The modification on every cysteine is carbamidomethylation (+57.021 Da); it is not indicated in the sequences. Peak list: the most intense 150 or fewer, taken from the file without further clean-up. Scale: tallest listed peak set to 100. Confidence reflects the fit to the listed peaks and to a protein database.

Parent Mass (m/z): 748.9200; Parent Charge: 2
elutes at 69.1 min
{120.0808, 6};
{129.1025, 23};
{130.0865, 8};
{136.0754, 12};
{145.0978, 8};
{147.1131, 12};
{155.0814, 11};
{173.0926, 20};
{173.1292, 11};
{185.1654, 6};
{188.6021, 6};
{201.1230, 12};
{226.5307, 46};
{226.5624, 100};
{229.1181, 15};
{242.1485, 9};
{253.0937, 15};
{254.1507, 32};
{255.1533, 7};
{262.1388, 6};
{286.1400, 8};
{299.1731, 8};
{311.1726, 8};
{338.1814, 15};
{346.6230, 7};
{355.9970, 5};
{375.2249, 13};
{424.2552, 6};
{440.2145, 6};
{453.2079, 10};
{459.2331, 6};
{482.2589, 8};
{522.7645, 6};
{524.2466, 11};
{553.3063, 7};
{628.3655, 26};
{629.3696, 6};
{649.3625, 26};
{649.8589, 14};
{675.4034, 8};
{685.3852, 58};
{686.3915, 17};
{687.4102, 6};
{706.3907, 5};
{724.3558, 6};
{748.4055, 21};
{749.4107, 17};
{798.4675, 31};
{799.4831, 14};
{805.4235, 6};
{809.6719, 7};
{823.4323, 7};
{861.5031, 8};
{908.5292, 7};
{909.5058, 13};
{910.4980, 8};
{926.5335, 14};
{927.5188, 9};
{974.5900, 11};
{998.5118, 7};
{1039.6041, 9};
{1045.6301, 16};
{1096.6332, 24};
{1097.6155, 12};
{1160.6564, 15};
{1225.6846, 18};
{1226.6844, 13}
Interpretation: ATVEGLQLGPGVLDK (99%)
Modifications: none | Explained intensity: 44% | Backbone bonds with an ion: 11 of 14 | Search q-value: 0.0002 | Protein match: RuvB-like helicase (FOMPIDRAFT_1060638, S8FN50) | Position in protein: 393-407 | Observed mass: 1495.825 Da
Peak labels:
ion	m/z
y1-H2O	129.1025
y1-NH3	130.0865
a2	145.0978
y1	147.1131
b2-H2O	155.0814
b2	173.0926
b3-H2O	254.1507
b3-H2O M+1	255.1533
y2	262.1388
internal VEG	286.1400
internal GLQ	299.1731
internal GPGV	311.1726
y3	375.2249
b5-H2O	440.2145
internal PGVLD	482.2589
b6-H2O	553.3063
y6	628.3655
y6 M+1	629.3696
y7	685.3852
y7 M+1	686.3915
y8	798.4675
y9-H2O	908.5292
y9-NH3	909.5058
y9	926.5335
y10	1039.6041
y11	1096.6332
y12	1225.6846
y12 M+1	1226.6844

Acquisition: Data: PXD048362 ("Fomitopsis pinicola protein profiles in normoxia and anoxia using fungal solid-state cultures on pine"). Origin (species): Fomitopsis pinicola. Enzyme: trypsin. Run on Orbitrap Exploris 480.